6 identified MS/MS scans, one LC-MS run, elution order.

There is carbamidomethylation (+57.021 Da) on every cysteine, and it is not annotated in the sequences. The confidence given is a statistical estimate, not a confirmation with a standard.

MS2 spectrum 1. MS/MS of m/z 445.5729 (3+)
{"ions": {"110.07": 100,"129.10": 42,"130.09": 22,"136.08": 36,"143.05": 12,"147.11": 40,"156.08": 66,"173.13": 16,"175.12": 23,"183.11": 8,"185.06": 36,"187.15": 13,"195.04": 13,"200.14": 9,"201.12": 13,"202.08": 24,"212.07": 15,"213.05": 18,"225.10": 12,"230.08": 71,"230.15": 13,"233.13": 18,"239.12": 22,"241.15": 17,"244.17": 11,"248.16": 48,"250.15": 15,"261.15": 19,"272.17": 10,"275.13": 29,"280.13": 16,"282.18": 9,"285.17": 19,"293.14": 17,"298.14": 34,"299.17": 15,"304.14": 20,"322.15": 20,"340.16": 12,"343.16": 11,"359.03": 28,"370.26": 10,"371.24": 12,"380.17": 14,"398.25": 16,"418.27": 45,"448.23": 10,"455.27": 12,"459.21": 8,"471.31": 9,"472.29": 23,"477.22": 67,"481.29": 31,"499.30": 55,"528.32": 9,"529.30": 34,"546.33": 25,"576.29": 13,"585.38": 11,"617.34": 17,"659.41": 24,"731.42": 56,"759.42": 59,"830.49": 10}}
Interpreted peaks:
* 156.08 = y1 +H
* 293.14 = y2 +H
* 380.17 = y3 +S
* 477.22 = y4 +P
* 239.12 = y4 2+
* 576.29 = y5 +V
* 285.17 = b2 +RQ
* 398.25 = b3 +L
* 499.30 = b4 +T
* 250.15 = b4 2+
* 759.42 = b6 +PY
* 275.13 = y2-H2O
* 459.21 = y4-H2O
* 481.29 = b4-H2O
* 241.15 = b4-H2O 2+
* 370.26 = a3
* 471.31 = a4
* 731.42 = a6
* 304.14 = internal-PSH-H2O
* 322.15 = internal-PSH
* 110.07 = immonium H
* 136.08 = immonium Y
Proposed peptides: {"RQLTPYVPSHH": "very strong, 99%"}

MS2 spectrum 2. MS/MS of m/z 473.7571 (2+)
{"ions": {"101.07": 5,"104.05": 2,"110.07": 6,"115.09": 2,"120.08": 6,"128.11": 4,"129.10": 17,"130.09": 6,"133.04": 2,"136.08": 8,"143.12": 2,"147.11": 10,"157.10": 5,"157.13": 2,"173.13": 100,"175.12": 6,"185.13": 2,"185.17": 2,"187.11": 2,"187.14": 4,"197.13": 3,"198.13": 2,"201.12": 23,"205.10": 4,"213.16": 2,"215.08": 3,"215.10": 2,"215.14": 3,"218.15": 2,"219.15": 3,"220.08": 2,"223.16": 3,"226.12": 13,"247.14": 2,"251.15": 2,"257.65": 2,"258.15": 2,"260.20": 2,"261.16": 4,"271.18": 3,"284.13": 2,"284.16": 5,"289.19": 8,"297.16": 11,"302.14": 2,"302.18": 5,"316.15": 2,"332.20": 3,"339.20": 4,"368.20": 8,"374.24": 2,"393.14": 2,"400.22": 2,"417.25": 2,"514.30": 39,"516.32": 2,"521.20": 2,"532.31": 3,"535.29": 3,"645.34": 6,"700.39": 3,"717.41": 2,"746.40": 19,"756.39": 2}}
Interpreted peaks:
* 147.11 = y1 +K
* 218.15 = y2 +A
* 289.19 = y3 +A
* 417.25 = y4 +Q
* 514.30 = y5 +P
* 257.65 = y5 2+
* 645.34 = y6 +M
* 746.40 = y7 +T
* 201.12 = b2 +SL
* 302.18 = b3 +T
* 129.10 = y1-H2O
* 130.09 = y1-NH3
* 271.18 = y3-H2O
* 400.22 = y4-NH3
* 284.16 = b3-H2O
* 173.13 = a2
* 187.14 = internal-LT-CO
* 197.13 = internal-LT-H2O
* 198.13 = internal-PQ-CO
* 215.14 = internal-LT
* 226.12 = internal-PQ
* 297.16 = internal-PQA
* 368.20 = internal-PQAA
* 101.07 = immonium Q
* 104.05 = immonium M
Proposed peptides: {"SLTMPQAAK": "very strong, 99%"}

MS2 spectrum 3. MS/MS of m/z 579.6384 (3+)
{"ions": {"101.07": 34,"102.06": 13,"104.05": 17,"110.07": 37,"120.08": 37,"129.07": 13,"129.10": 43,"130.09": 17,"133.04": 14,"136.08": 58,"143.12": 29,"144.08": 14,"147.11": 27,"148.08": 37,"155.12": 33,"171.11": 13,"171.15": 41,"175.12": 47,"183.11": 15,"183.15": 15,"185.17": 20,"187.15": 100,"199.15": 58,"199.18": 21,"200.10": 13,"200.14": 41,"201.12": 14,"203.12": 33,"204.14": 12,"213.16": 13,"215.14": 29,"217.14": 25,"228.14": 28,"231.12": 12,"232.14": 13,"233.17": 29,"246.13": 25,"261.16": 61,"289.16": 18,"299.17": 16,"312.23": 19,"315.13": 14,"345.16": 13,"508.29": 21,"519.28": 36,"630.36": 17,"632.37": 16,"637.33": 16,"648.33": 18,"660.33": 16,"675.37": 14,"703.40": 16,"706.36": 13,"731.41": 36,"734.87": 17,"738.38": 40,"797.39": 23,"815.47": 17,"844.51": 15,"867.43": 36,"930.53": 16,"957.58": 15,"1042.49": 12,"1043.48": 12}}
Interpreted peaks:
* 175.12 = y1 +R
* 660.33 = y5
* 797.39 = y6 +H
* 648.33 = y11 2+
* 215.14 = b2 +TL
* 738.38 = b7-H2O
* 187.15 = a2
* 101.07 = immonium Q
* 102.06 = immonium E
* 110.07 = immonium H
Proposed peptides: {"TLNIAQDALHQEVER": "strong, 90%"}
Probably mixed in: VVLITGAGAGLGK/2 at m/z 578.36, with y1 147.11, b2 199.15, b3 312.23, y8 630.36, y9 731.41, y11 957.58

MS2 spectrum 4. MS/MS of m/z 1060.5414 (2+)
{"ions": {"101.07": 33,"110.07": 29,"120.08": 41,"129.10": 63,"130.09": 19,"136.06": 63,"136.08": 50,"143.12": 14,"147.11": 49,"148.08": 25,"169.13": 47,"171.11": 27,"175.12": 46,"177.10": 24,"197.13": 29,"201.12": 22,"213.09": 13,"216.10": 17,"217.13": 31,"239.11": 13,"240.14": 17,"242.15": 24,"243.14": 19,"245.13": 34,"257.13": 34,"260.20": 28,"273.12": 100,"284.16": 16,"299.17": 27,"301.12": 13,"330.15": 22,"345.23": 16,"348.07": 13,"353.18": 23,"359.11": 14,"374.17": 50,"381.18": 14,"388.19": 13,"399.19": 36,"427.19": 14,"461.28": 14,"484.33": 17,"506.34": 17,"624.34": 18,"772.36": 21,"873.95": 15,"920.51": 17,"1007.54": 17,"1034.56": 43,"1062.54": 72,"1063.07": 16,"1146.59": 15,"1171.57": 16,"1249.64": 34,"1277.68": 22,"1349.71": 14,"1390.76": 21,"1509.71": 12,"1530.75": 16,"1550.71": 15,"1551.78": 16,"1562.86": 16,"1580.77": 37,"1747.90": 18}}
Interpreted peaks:
* 147.11 = y1 +K
* 260.20 = y2 +L
* 461.28 = y4 +SN
* 624.34 = y5 +Y
* 1034.56 = y9
* 1349.71 = y12 +DTV
* 1580.77 = y14 +AC
* 171.11 = b2 +GL
* 299.17 = b3 +Q
* 129.10 = y1-H2O
* 130.09 = y1-NH3
* 143.12 = a2
* 101.07 = immonium Q
* 136.08 = immonium Y
Proposed peptides: {"GLQQIACDTVPEAIYSNLK": "very strong, 99%"}

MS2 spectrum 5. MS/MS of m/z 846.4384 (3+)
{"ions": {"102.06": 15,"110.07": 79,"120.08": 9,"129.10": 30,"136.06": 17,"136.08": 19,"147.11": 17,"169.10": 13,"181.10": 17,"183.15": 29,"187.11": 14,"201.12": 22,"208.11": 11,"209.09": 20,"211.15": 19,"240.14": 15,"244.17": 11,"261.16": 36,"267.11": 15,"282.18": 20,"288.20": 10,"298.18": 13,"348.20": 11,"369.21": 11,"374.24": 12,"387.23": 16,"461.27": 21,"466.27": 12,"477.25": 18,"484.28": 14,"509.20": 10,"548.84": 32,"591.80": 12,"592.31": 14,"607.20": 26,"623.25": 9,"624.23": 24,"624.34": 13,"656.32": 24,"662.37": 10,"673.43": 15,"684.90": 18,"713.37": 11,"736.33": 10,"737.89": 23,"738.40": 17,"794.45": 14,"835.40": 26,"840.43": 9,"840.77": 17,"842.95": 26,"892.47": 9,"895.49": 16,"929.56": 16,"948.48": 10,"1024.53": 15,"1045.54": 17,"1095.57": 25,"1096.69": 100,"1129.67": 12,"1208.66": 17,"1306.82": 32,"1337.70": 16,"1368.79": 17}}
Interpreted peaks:
* 147.11 = y1 +K
* 261.16 = y3 +GG
* 374.24 = y4 +I
* 461.27 = y5 +S
* 624.34 = y6 +Y
* 369.21 = y7 2+ +L
* 794.45 = y8 +G
* 895.49 = y9 +T
* 1024.53 = y10 +E
* 1095.57 = y11 +A
* 1208.66 = y12 +L
* 1337.70 = y13 +E
* 737.89 = y14 2+ +H
* 842.95 = y16 2+ +PL
* 129.10 = y1-H2O
* 187.11 = y2-NH3
* 208.11 = b2-H2O
* 209.09 = b2-NH3
* 509.20 = b5-NH3
* 623.25 = b6-H2O
* 624.23 = b6-NH3
* 736.33 = b7-H2O
* 835.40 = b8-H2O
* 1045.54 = b10-H2O
* 591.80 = b11-H2O 2+
* 656.32 = b12-H2O 2+
* 948.48 = b18-H2O 2+
* 840.43 = p-H2O 3+
* 840.77 = p-NH3 3+
* 183.15 = internal-PL-CO
* 211.15 = internal-PL
* 267.11 = internal-HE
* 348.20 = internal-PLH
* 477.25 = internal-PLHE
* 102.06 = immonium E
* 110.07 = immonium H
* 136.08 = immonium Y
* 592.31 = b11-H2O 2+ isotope
Proposed peptides: {"QPENGDLVPLHELAETGLYSIGGK": "very strong, 99%"}
Probably mixed in: LSVSPIPAAALGGSLVLK/2 at m/z 847.02, with b2 201.12, b4 387.23, b5 484.28, y7 673.43, y12 1096.69, y14 1306.82

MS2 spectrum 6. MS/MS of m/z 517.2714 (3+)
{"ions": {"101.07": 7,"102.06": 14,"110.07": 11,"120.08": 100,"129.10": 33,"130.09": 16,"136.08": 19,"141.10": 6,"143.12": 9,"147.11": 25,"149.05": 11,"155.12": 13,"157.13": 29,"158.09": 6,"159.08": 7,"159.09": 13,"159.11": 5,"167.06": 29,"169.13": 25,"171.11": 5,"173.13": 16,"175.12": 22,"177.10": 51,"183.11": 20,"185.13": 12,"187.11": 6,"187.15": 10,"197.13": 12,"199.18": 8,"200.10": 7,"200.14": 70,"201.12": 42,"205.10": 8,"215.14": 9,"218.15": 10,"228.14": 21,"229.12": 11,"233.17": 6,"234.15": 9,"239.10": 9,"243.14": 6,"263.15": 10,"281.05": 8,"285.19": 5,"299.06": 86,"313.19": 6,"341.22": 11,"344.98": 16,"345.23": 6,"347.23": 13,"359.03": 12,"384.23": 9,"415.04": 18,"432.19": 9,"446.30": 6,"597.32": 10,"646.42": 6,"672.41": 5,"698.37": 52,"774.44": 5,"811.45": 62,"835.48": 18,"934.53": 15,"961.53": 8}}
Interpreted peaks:
* 147.11 = y1 +K
* 218.15 = y2 +A
* 774.44 = y6
* 205.10 = b2 +GF
* 129.10 = y1-H2O
* 130.09 = y1-NH3
* 200.14 = y2-H2O
* 201.12 = y2-NH3
* 177.10 = a2
* 102.06 = immonium E
* 120.08 = immonium F
* 159.09 = immonium W
Proposed peptides: {"GFDLEDVKEWLAK": "strong, 90%"}

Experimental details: The analysed material came from Candida albicans. Experimental condition: material: isolated mitochondria; extract: FASP trypsin digest. Proteins were subjected to digestion with trypsin. Peptides were fragmented with HCD and the spectra were recorded on LTQ Orbitrap Elite.